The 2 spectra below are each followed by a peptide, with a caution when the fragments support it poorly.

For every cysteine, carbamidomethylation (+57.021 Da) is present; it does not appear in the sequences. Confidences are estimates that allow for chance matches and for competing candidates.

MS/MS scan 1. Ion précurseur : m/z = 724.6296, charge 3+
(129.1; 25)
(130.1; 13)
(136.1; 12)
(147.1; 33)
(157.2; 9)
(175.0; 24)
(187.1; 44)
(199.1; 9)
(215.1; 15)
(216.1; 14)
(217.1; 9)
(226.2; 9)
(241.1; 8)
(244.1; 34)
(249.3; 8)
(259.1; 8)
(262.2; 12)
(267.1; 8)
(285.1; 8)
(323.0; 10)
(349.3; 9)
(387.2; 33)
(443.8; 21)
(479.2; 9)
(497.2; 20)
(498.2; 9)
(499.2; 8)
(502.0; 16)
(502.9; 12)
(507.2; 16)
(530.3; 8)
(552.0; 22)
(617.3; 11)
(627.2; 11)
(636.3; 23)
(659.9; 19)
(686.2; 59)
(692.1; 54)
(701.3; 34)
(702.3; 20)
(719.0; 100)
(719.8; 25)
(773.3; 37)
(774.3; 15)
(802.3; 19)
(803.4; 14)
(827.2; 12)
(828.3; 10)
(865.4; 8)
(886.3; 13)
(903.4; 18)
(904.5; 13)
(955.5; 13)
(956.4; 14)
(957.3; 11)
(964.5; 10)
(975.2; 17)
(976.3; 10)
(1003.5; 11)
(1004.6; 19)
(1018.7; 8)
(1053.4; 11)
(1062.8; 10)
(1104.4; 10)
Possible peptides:
  QRGS(ph)ETDTDSEIHESASDK (prob. 55%)
  QRGSET(ph)DTDSEIHESASDK (prob. 20%)
  QRGSETDT(ph)DSEIHESASDK (prob. 15%)
The peaks do not settle the modification site.
Peaks accounted for, assuming the first: [(129.1, "y1-H2O"), (147.1, "y1"), (175.0, "y3 2+"), (244.1, "y2-H2O"), (262.2, "y2"), (267.1, "b2-H2O"), (285.1, "b2"), (349.3, "y3"), (387.2, "y7 2+"), (443.8, "y8 2+"), (507.2, "y5"), (530.3, "b10-H3PO4 2+"), (552.0, "y10 2+"), (636.3, "y6"), (659.9, "y12 2+"), (692.1, "parent-H3PO4 3+"), (719.0, "parent-H2O 3+"), (773.3, "y7"), (774.3, "y7 iso1"), (886.3, "y8"), (903.4, "b16-H2O 2+"), (956.4, "b17 2+"), (964.5, "b18-H3PO4 2+")]

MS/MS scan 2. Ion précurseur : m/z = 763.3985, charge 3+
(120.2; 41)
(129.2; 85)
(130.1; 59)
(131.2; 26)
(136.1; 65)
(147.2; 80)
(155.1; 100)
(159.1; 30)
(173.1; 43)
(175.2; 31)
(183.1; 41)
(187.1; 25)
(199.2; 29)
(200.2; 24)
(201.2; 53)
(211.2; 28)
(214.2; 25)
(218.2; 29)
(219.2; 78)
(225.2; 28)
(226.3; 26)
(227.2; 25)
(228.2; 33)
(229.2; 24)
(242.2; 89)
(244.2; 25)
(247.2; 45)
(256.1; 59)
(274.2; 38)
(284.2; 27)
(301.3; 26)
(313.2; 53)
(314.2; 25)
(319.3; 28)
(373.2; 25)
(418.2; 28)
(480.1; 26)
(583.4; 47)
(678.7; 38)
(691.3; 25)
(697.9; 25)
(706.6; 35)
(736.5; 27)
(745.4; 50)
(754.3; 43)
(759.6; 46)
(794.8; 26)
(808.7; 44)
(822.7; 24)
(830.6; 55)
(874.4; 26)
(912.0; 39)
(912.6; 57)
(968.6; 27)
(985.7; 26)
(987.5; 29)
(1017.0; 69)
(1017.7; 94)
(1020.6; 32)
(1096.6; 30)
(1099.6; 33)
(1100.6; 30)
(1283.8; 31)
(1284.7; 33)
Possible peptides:
  PGTPLYAAHFRPGQYVDVTAK (prob. 99%)
Peaks accounted for: [(120.2, "Imm-F"), (129.2, "y1-H2O"), (136.1, "Imm-Y"), (147.2, "y1"), (155.1, "b2"), (218.2, "y2"), (228.2, "a3"), (256.1, "b3"), (301.3, "y3-H2O"), (319.3, "y3"), (418.2, "y4"), (678.7, "y18 3+"), (691.3, "y12 2+ or b19 3+"), (759.6, "y13 2+"), (794.8, "y14 2+"), (830.6, "y15 2+"), (912.0, "y16 2+"), (968.6, "y17 2+"), (985.7, "b18 2+"), (1017.0, "y18 2+")]

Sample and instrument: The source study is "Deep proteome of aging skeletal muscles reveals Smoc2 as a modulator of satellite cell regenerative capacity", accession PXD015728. The sample under study is from Homo sapiens. The study examines age-related changes in the skeletal muscle proteome and the role of the extracellular matrix protein Smoc2 in muscle stem cell function. The digestion used trypsin. The data come from Orbitrap Fusion Lumos. Fragment masses are of low resolution, good to about 0.5 m/z.